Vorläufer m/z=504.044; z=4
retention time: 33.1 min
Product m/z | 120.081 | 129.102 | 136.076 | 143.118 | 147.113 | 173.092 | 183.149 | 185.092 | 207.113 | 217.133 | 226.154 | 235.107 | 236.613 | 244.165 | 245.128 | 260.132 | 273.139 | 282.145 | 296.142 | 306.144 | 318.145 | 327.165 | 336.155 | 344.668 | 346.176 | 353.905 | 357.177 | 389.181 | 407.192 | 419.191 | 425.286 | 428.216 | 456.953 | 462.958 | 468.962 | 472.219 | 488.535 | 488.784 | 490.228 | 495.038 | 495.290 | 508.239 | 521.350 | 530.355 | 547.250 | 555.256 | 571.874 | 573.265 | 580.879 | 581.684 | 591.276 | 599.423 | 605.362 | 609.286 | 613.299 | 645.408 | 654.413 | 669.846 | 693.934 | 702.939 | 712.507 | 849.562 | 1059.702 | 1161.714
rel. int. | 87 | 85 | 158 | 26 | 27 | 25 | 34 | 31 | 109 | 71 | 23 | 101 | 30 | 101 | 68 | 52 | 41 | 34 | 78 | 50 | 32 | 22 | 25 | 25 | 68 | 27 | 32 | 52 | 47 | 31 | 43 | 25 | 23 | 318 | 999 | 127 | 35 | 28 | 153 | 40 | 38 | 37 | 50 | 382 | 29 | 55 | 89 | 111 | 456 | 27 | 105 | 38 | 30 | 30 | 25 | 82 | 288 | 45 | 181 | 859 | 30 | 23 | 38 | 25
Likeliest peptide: YAATTTPFTPLHIKVKPK [0.99]
PTMs: none; Chemical formula: C96H153N23O24; Intensity explained: 76%; Residues the ladder does not order: Y1-A2, P10-L11, K14-K16
Peak assignments:
147.113  y1
244.165  y2
599.423  y5
712.507  y6
849.562  y7
425.286  y7^2
1059.702  y9
530.355  y9^2
353.905  y9^3
580.879  y10^2
654.413  y11^2
702.939  y12^2
468.962  y12^3
235.107  b2
306.144  b3
407.192  b4
508.239  b5
609.286  b6
129.102  y1-H2O
226.154  y2-H2O
571.874  y10-H2O^2
645.408  y11-H2O^2
693.934  y12-H2O^2
389.181  b4-H2O
490.228  b5-H2O
591.276  b6-H2O
207.113  a2
173.092  internal AT
217.133  internal PF-CO
245.128  internal PF
346.176  internal TPF
120.081  imm. F
136.076  imm. Y

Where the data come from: The sample: run type: standard. These are HCD spectra. The peptides are synthetic standards.